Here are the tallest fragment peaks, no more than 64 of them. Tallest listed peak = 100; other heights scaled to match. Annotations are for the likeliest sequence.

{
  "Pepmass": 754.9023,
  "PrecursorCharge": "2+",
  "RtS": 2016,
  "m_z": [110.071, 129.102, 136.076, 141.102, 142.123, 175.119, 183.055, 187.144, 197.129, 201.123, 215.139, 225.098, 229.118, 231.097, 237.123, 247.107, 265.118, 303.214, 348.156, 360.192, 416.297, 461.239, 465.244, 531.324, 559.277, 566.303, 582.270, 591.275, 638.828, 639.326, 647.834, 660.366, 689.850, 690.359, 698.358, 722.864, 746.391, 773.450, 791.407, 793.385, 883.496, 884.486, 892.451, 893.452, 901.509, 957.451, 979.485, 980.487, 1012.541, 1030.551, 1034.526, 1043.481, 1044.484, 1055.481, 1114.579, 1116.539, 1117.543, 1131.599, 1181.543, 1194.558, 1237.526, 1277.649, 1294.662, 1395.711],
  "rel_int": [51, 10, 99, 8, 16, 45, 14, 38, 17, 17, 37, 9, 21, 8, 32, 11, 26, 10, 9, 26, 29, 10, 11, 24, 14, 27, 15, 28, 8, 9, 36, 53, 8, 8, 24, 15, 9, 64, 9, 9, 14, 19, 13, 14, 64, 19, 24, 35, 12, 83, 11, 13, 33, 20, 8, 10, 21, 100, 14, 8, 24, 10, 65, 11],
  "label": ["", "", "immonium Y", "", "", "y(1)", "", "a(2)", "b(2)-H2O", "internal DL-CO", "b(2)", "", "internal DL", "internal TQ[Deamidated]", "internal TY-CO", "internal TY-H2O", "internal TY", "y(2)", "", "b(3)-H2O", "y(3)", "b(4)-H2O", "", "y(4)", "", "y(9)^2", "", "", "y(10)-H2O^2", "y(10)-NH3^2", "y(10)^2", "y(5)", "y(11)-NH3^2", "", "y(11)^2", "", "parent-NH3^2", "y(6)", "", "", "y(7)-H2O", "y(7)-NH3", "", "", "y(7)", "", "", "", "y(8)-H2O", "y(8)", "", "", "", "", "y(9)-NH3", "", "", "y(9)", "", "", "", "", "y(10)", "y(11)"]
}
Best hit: LTYTQ[Deamidated]QLEDLKR [99%]
PTMs: deamidation on Q5; Chemical formula: C66H109N17O23; Calculated monoisotopic mass: 1507.7882 Da; Precursor mass error: +1.2 ppm; Intensity explained: 68%; Bond coverage: 11 of 11; Protein match: Myosin-7 (MYH7, P12883); Residues: 1306-1317; Organism: Homo sapiens; Stretches of unproven order: none

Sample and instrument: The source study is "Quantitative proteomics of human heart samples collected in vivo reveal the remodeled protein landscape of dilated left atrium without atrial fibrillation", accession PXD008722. The sample comes from Homo sapiens. The sample: material: right atrium biopsy; clinical group: mitral valve regurgitation; fraction: 7. The protease here was trypsin. Fragment spectra were generated by HCD and measured on Q Exactive.